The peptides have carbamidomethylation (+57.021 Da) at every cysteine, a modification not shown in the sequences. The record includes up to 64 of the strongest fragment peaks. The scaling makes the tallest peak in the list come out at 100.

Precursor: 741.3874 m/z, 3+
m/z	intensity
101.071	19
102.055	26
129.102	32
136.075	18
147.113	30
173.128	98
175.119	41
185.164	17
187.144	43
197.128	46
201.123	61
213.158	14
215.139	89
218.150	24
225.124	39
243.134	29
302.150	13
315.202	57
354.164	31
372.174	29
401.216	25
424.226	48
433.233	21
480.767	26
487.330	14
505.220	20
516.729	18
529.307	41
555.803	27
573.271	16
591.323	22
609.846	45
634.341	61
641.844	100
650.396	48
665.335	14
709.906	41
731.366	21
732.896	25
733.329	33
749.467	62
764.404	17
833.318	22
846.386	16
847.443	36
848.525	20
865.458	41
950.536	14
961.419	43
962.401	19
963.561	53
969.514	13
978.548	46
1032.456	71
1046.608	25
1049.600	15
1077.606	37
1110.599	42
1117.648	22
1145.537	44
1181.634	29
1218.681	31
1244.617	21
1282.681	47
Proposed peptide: RFYPTVTIVIADDSDKPER
Chance of being right: 99%
Other candidates: nothing close
Precursor error: +1.1 ppm
Cleavages seen: 12 of 18
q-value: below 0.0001
Species: Mus musculus
Peak labels:
101.071	19	unassigned
102.055	26	immonium E
129.102	32	unassigned
136.075	18	immonium Y
147.113	30	unassigned
173.128	98	unassigned
175.119	41	y(1)
185.164	17	unassigned
187.144	43	unassigned
197.128	46	unassigned
201.123	61	unassigned
213.158	14	unassigned
215.139	89	unassigned
218.150	24	unassigned
225.124	39	unassigned
243.134	29	unassigned
302.150	13	unassigned
315.202	57	unassigned
354.164	31	unassigned
372.174	29	unassigned
401.216	25	y(3)
424.226	48	b(7)-H2O++
433.233	21	b(7)++
480.767	26	b(8)-H2O++
487.330	14	unassigned
505.220	20	unassigned
516.729	18	y(9)++
529.307	41	y(4)
555.803	27	unassigned
573.271	16	y(10)++
591.323	22	unassigned
609.846	45	unassigned
634.341	61	unassigned
641.844	100	unassigned
650.396	48	unassigned
665.335	14	b(5)
709.906	41	unassigned
731.366	21	y(6)
732.896	25	unassigned
733.329	33	unassigned
749.467	62	unassigned
764.404	17	b(6)
833.318	22	unassigned
846.386	16	y(7)
847.443	36	b(7)-H2O
848.525	20	unassigned
865.458	41	b(7)
950.536	14	a(8)
961.419	43	y(8)
962.401	19	unassigned
963.561	53	unassigned
969.514	13	unassigned
978.548	46	b(8)
1032.456	71	y(9)
1046.608	25	unassigned
1049.600	15	unassigned
1077.606	37	b(9)
1110.599	42	unassigned
1117.648	22	unassigned
1145.537	44	y(10)
1181.634	29	unassigned
1218.681	31	unassigned
1244.617	21	y(11)
1282.681	47	unassigned
Probably mixed in: TVTAM[Oxidation]DVVYALKR (2+, m/z 741.90): 201.12 [b(2)], 487.33 [y(4)], 650.40 [y(5)], 749.47 [y(6)], 963.56 [y(8)], 1110.60 [y(9)], 1181.63 [y(10)], 1282.68 [y(11)]

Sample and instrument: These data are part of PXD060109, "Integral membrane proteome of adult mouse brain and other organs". Source organism: Mus musculus. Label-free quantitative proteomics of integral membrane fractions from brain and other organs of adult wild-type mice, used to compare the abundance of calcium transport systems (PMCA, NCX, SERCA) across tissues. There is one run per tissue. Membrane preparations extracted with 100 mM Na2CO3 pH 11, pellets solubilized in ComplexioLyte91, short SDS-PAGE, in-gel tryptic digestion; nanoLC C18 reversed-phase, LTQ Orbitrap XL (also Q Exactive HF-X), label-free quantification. Recorded for this sample: genotype: wild type; material: spleen; extract: integral membrane fraction (carbonate-extracted); time: adult. Proteins were proteolysed with trypsin.